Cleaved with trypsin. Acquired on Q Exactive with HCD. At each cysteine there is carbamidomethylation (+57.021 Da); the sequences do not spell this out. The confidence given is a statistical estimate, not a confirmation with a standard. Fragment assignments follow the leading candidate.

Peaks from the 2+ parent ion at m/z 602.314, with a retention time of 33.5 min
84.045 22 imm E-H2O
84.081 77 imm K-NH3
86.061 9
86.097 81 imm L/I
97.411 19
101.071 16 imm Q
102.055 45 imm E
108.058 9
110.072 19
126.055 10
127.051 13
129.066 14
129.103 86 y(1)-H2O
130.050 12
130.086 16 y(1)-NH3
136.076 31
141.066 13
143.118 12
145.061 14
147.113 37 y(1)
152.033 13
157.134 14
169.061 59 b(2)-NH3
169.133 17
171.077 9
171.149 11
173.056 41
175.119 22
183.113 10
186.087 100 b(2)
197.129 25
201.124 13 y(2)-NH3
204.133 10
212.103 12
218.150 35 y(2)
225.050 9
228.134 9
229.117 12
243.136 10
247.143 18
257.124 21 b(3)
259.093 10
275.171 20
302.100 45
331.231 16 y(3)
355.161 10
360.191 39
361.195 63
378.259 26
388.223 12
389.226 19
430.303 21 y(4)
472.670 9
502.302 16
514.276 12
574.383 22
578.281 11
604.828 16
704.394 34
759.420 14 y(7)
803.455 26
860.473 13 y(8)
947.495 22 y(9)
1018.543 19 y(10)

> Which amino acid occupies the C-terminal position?
K (lysine).

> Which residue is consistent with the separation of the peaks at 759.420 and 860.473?
That is a gap of 101.053, so it matches threonine (T) (residue mass 101.048).

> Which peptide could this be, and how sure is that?
GQASTAEEVLAK
Confidence: almost certain
Close rivals: none close

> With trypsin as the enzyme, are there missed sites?
None were missed.